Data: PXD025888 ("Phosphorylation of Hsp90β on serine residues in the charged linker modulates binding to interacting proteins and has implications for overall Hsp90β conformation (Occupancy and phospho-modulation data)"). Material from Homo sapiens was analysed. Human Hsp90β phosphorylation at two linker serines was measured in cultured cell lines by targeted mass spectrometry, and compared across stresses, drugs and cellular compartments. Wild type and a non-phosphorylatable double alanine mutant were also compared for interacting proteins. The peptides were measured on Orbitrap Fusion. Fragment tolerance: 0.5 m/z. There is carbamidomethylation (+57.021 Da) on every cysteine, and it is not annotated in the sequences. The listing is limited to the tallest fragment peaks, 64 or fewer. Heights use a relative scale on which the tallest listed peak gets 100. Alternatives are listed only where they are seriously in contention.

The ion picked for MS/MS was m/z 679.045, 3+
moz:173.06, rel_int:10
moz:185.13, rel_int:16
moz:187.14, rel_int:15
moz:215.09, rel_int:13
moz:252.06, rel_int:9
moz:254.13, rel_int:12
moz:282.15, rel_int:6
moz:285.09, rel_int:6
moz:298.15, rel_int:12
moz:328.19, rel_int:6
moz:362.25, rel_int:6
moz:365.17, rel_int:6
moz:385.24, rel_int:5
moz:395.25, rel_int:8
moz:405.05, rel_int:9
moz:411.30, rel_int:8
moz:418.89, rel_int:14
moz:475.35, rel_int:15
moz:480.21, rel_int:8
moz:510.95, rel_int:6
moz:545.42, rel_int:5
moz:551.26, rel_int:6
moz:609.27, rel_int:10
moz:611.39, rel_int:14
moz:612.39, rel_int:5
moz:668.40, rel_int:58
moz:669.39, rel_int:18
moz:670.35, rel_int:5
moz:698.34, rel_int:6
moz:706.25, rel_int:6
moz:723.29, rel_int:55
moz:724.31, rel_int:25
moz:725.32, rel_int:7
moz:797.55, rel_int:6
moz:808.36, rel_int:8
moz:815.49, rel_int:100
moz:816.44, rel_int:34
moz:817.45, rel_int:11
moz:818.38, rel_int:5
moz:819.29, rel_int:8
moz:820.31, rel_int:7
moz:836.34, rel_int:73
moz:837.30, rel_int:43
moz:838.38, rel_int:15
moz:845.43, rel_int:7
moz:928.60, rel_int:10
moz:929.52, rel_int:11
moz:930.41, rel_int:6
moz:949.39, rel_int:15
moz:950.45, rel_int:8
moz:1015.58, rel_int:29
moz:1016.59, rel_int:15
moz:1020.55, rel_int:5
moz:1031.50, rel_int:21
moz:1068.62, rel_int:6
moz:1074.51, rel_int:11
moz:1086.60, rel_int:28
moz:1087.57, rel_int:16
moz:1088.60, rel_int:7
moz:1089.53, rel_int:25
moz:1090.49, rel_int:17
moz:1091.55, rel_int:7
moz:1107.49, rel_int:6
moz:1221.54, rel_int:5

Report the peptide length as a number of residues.
Its length is 18 residues.

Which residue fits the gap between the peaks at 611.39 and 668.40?
The observed gap, 57.01, agrees with the residue mass of glycine (G), 57.02.

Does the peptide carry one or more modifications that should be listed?
Yes, this peptide has a heavy SILAC label on R18.

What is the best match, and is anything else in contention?
#1 NHLDENILASIFGSLLLR[Label:13C(6)15N(4)] [high]

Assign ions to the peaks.
185.13 (y1), 252.06 (b2), 298.15 (y2), 362.25 (b6(2+)), 365.17 (b3), 411.30 (y3), 418.89 (b7(2+)), 475.35 (b8(2+)), 480.21 (b4), 510.95 (b9(2+)), 545.42 (b10-H2O(2+)), 609.27 (b5), 611.39 (y5), 612.39 (y5 13C), 668.40 (y6), 669.39 (y6 13C), 706.25 (b6-NH3), 723.29 (b6), 724.31 (b6 13C), 797.55 (y7-H2O), 808.36 (a7), 815.49 (y7), 816.44 (y7 13C), 819.29 (b7-NH3), 836.34 (b7), 837.30 (b7 13C), 928.60 (y8), 949.39 (b8), 950.45 (b8 13C), 1015.58 (y9), 1016.59 (y9 13C), 1020.55 (b9), 1068.62 (y10-H2O), 1086.60 (y10), 1087.57 (y10 13C), 1089.53 (b10-H2O), 1090.49 (b10-H2O 13C), 1107.49 (b10)

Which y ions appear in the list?
y1, y2, y3, y5, y6, y7, y8, y9 and y10.

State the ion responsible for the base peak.
The ion observed at m/z 815.49 is y7. It represents the last 7 residues (FGSLLLR), charge 1+.

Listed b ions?
b2, b3, b4, b5, b6, b7, b8, b9 and b10.